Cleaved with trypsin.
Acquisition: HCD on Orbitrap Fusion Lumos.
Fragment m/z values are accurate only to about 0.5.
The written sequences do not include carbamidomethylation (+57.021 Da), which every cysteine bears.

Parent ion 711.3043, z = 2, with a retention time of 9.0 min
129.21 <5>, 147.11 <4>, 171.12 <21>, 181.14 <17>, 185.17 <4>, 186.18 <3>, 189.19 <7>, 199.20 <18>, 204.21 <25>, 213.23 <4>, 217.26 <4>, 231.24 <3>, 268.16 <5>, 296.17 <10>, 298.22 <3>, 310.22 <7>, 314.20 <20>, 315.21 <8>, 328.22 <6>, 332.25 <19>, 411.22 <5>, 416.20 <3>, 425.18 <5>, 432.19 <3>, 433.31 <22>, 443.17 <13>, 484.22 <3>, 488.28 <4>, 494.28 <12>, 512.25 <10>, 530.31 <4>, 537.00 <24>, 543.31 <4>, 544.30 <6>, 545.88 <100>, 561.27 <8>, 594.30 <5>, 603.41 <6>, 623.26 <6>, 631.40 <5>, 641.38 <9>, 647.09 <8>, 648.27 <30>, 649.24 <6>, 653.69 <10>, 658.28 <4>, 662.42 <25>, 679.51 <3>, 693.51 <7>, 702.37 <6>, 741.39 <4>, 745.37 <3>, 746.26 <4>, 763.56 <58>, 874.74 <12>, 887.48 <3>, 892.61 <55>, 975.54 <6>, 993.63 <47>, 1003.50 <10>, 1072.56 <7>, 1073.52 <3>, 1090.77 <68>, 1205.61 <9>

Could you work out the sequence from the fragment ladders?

The neutral mass calculated from the precursor m/z 711.3043 and charge 2+ is 1420.594 Da.

Reading from the C-terminal end, the y series starts at water plus a proton (19.018):
y1 147.11: +128.09 = K/Q
y2 204.21: +57.10 = G
y4 433.31: +229.10 = maybe D + N, or K/Q + T; order not shown
y5 561.27: +127.96 = K/Q
y6 648.27: +87.00 = S
y7 763.56: +115.29 = D
y8 892.61: +129.05 = E
y9 993.63: +101.02 = T
y10 1090.77: +97.14 = P
y11 1205.61: +114.84 = D
From the last y ion to the whole peptide (MH+): 215.99 = maybe D + T, or E + S; order not shown

With a proton (1.007) as the starting point, the b ladder from the N-terminus reads:
b2 217.26: +216.25 = maybe D + T, or E + S; order not shown
b ion 530.31: +313.05 = a gap, not read here

From these steps alone: {216.25}DPTEDS(K/Q){229.10}G(K/Q).

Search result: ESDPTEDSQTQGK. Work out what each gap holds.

ES accounts for the 216.25 gap (calc. 216.075).
TQ accounts for the 229.10 gap (calc. 229.106).
Peptide mass: 1420.595 Da (calculated).

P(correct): 0.99
Peak annotations: y(10)++ at 545.88, y(10) at 1090.77, y(7) at 763.56, y(8) at 892.61, y(9) at 993.63, y(6) at 648.27, y(2) at 204.21, y(10)-H2O++ at 537.00, y(4) at 433.31, b(3)-H2O at 314.20, b(3) or y(3) at 332.25, b(2)-H2O at 199.20, b(5)-H2O at 512.25, y(11) at 1205.61, b(6)-H2O at 641.38, y(12)++ at 647.09, y(5) at 561.27, a(2) at 189.19, y(11)++ at 603.41, y(9)-H2O at 975.54, y(6) isotope at 649.24, y(1)-H2O at 129.21, b(4)-H2O at 411.22, y(1) at 147.11, b(2) at 217.26, b(5) at 530.31, y(7)-H2O at 745.37